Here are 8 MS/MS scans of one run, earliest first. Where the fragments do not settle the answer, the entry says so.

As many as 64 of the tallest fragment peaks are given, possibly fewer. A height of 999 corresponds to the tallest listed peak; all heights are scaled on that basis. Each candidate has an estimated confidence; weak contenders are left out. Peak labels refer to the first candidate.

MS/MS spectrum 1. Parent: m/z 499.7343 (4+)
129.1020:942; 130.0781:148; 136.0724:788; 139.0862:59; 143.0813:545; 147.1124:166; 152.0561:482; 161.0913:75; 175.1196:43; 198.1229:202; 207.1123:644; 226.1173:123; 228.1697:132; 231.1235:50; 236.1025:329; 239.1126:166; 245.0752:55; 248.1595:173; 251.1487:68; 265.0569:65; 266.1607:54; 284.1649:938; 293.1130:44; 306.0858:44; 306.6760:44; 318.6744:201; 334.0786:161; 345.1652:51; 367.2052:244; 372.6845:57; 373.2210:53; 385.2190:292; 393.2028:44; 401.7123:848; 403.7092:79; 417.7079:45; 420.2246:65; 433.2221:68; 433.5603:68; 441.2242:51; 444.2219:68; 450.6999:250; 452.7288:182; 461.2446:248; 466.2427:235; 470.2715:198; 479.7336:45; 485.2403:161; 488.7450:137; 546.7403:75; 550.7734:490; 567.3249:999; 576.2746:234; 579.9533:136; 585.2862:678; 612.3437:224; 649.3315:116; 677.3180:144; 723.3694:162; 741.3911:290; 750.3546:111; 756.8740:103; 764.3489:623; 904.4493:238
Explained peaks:
- y(1)-18, 129.1020
- y(9)-18(2+), 550.7734
- y(3), 385.2190
- y(6), 741.3911
- y(3)-18, 367.2052
- y(7), 904.4493
- y(5), 612.3437
- y(7)(2+), 452.7288
- y(2), 248.1595
- y(1), 147.1124
- y(6)-18, 723.3694
- y(12)(2+), 756.8740
- b(9)(2+), 546.7403
- y(5)(2+), 306.6760
Candidate peptides:
* TS(+79.97)SKHKEDVYENLHTK	40%
* T(+79.97)SSKHKEDVYENLHTK	25%
* TSS(+79.97)KHKEDVYENLHTK	20%
The site of the modification is ambiguous.

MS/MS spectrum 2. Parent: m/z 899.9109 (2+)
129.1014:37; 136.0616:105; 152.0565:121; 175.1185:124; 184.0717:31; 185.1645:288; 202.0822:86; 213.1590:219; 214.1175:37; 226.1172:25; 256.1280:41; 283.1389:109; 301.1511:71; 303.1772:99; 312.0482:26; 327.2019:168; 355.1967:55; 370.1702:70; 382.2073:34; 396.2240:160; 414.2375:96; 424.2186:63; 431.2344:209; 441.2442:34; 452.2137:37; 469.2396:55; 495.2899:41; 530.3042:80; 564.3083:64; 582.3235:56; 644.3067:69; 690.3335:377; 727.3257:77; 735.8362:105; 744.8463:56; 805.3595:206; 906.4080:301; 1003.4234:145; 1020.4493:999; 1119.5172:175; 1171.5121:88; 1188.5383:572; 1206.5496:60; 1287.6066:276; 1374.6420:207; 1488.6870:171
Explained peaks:
- y(8), 1020.4493
- y(10)-98, 1188.5383
- y(5), 690.3335
- y(7), 906.4080
- a(2), 185.1645
- y(11)-98, 1287.6066
- b(2), 213.1590
- y(3), 431.2344
- y(12)-98, 1374.6420
- y(6), 805.3595
- y(9), 1119.5172
- y(13)-98, 1488.6870
- b(3), 327.2019
- b(4)-18, 396.2240
- y(8)-17, 1003.4234
- y(1), 175.1185
- VNS-18 internal, 283.1389
- y(2), 303.1772
- b(4), 414.2375
- NS internal, 202.0822
- y(4), 530.3042
- VNS internal, 301.1511
- y(11)-98(2+), 644.3067
- b(6)-98, 582.3235
- y(13)-98(2+), 744.8463
- b(5)-18, 495.2899
- VN internal, 214.1175
- NS-18 internal, 184.0717
Candidate peptides:
* LVNSVS(+79.97)VNTDC(+57.02)VQQR	99%

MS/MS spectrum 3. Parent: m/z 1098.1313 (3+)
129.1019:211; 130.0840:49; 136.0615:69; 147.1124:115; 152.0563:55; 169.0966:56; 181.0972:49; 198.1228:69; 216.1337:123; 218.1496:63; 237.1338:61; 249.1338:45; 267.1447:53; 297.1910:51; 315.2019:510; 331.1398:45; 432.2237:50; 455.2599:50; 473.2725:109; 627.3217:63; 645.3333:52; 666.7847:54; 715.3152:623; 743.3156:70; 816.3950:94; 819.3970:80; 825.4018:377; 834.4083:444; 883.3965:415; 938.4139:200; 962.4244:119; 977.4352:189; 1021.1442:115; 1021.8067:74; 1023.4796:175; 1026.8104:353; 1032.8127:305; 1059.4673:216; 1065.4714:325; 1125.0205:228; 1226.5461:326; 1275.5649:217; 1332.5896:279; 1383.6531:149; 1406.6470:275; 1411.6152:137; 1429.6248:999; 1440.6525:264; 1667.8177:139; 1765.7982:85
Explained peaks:
- y(14), 1429.6248
- y(14)(2+), 715.3152
- y(3), 315.2019
- b(17)-98(2+), 883.3965
- y(25)-98(2+), 1226.5461
- parent-98(3+), 1065.4714
- y(28)-98(2+), 1406.6470
- y(1)-18, 129.1019
- y(10), 977.4352
- y(14)-18, 1411.6152
- b(2), 216.1337
- y(20)-98(2+), 962.4244
- y(1), 147.1124
- y(5), 473.2725
- b(17)-98, 1765.7982
- b(6), 743.3156
- b(2)-18, 198.1228
- y(2), 218.1496
- PA internal, 169.0966
- y(13)(2+), 666.7847
- b(6)-98, 645.3333
- y(3)-18, 297.1910
- y(5)-18, 455.2599
- b(4)-98, 432.2237
- y(1)-17, 130.0840
Candidate peptides:
* KSS(+79.97)FNVSDVARPEAAGS(+79.97)PPEEGGC(+57.02)TEGTPAK	60%
* KS(+79.97)SFNVSDVARPEAAGS(+79.97)PPEEGGC(+57.02)TEGTPAK	20%
* KSS(+79.97)FNVS(+79.97)DVARPEAAGSPPEEGGC(+57.02)TEGTPAK	10%
The site of the modification is ambiguous.

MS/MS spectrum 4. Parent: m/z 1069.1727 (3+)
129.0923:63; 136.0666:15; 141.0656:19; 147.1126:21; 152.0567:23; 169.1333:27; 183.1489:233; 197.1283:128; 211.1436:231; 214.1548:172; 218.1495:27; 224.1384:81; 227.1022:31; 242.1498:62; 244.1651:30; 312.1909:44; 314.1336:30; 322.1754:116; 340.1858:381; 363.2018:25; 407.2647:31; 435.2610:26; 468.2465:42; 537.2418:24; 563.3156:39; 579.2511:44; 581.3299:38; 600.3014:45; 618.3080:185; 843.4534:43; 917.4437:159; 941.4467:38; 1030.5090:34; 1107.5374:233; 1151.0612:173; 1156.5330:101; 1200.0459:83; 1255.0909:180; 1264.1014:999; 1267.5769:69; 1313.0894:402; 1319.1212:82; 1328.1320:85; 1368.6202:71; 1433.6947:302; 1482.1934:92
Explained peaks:
- y(25)-98(2+), 1264.1014
- y(25)(2+), 1313.0894
- PLE internal, 340.1858
- y(28)-98(2+), 1433.6947
- LP-28 internal, 183.1489
- y(22)-98(2+), 1107.5374
- LP internal, 211.1436
- y(6), 618.3080
- y(23)-98(2+), 1151.0612
- a(2), 214.1548
- b(3)-17, 322.1754
- y(22)(2+), 1156.5330
- y(23)(2+), 1200.0459
- b(2)-18, 224.1384
- y(26)-18(2+), 1368.6202
- y(12)-98, 1267.5769
- b(2), 242.1498
- y(6)-18, 600.3014
- b(5)-18, 563.3156
- b(5), 581.3299
- EP internal, 227.1022
- PES internal, 314.1336
- y(2), 218.1495
- b(4)-17, 435.2610
- PAPP internal, 363.2018
- y(10)-98(2+), 537.2418
- y(1), 147.1126
Candidate peptides:
* QLPLEPESPSGQVGPRPAPPQEES(+79.97)PSSEAK	85%

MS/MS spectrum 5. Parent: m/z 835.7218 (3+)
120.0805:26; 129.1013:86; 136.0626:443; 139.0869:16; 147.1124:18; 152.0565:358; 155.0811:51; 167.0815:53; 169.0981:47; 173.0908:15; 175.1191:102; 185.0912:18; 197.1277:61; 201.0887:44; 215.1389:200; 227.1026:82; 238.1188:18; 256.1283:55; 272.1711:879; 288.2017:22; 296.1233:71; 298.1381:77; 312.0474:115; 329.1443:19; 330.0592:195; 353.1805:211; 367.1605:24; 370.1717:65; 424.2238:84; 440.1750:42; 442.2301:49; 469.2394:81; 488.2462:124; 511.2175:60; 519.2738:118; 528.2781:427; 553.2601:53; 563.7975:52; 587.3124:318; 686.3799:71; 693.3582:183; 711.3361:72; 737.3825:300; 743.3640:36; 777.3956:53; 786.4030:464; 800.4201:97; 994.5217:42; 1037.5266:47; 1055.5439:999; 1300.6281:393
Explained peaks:
- y(10), 1055.5439
- y(2), 272.1711
- y(10)(2+), 528.2781
- y(5), 587.3124
- b(3)-18, 353.1805
- a(2), 215.1389
- y(4), 488.2462
- y(10)-18(2+), 519.2738
- y(1), 175.1191
- y(7), 800.4201
- b(4)-18, 424.2238
- PE internal, 227.1026
- PGTNV internal, 469.2394
- PEA internal, 298.1381
- y(6), 686.3799
- PGTN internal, 370.1717
- PGT internal, 256.1283
- b(5)-18, 553.2601
- y(11)(2+), 563.7975
- PG internal, 155.0811
- b(4), 442.2301
- y(10)-18, 1037.5266
- AP internal, 169.0981
- AE internal, 201.0887
- b(7), 743.3640
- QAE internal, 329.1443
- PGT-18 internal, 238.1188
- AT internal, 173.0908
Candidate peptides:
* ELQAEATVSGS(+79.97)PEAPGTNVVSEPR	65%
* ELQAEATVS(+79.97)GSPEAPGTNVVSEPR	20%
* ELQAEAT(+79.97)VSGSPEAPGTNVVSEPR	5%
The site of the modification is ambiguous.

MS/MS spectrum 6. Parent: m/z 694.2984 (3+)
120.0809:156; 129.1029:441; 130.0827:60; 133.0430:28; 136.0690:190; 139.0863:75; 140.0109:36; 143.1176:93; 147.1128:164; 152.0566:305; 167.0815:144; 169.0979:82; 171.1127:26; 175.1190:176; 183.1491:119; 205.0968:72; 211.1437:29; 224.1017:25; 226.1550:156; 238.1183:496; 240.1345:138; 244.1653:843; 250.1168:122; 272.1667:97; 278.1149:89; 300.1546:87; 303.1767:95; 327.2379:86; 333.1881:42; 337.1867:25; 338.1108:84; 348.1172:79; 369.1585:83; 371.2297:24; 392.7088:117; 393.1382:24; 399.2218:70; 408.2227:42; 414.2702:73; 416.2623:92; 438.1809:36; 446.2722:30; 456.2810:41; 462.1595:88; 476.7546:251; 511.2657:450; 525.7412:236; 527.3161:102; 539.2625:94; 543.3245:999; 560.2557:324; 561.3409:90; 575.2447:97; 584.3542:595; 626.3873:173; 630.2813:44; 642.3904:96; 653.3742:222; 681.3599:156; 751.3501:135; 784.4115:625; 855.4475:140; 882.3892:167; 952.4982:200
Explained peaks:
- y(2), 244.1653
- y(1)-18, 129.1029
- b(6), 626.3873
- y(1), 147.1128
- F immonium, 120.0809
- y(2)-18, 226.1550
- b(5), 527.3161
- y(5), 561.3409
- b(3), 327.2379
- y(4), 414.2702
- b(4), 456.2810
- b(2)-17, 211.1437
Candidate peptides:
* KVVEAVNSDS(+79.97)DS(+79.97)EFGIPK	40%
* KVVEAVNS(+79.97)DSDS(+79.97)EFGIPK	30%
* KVVEAVNS(+79.97)DS(+79.97)DSEFGIPK	20%
The site of the modification is ambiguous.

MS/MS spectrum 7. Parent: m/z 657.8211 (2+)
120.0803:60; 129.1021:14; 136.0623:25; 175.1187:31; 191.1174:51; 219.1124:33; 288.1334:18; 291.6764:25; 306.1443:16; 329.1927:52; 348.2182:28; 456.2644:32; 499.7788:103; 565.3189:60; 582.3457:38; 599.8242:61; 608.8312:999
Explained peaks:
- parent-98(2+), 608.8312
- y(9)-98(2+), 499.7788
- y(5)-17, 565.3189
- F immonium, 120.0803
- y(3), 329.1927
- a(2), 191.1174
- y(5), 582.3457
- b(2), 219.1124
- y(8)-98(2+), 456.2644
- y(1), 175.1187
- y(6)(2+), 348.2182
- y(5)(2+), 291.6764
- b(3)-18, 288.1334
- b(3), 306.1443
Candidate peptides:
* AFSFS(+79.97)LPRPGR	98%

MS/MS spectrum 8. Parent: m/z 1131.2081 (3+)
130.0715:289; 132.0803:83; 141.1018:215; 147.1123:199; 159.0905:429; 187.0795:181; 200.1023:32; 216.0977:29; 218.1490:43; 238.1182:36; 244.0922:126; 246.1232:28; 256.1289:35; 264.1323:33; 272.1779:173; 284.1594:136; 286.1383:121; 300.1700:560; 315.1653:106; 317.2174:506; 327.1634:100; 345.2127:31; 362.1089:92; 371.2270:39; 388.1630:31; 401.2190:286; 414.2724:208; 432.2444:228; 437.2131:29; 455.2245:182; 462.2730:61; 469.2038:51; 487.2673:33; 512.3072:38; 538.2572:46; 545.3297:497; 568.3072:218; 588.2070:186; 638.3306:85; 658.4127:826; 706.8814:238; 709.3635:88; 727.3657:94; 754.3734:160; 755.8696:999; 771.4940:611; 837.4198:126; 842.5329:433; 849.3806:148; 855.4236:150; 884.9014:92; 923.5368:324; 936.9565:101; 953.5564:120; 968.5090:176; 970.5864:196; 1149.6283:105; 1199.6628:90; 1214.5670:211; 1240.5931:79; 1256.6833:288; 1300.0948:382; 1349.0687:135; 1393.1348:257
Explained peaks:
- y(14)(2+), 755.8696
- y(3), 317.2174
- y(9), 923.5368
- y(14)-98(2+), 706.8814
- y(4), 414.2724
- y(1), 147.1123
- PPS(+79.97)PE internal, 588.2070
- b(15)(2+), 849.3806
- y(11), 1149.6283
- PPS(+79.97) internal, 362.1089
- y(9)(2+), 462.2730
- y(2), 218.1490
Candidate peptides:
* IPPMLS(+79.97)PVHVQDSTDLAPPS(+79.97)PEPPMLAPVAK	65%
* IPPMLSPVHVQDS(+79.97)TDLAPPS(+79.97)PEPPMLAPVAK	20%
The site of the modification is ambiguous.

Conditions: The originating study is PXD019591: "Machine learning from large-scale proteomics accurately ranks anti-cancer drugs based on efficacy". Species of origin: Homo sapiens. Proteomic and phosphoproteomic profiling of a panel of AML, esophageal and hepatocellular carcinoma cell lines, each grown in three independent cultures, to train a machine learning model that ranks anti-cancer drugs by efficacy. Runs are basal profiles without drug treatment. Recorded for this sample: material: cancer cell line. The peptides result from digestion with trypsin. These spectra were measured on Q Exactive Plus.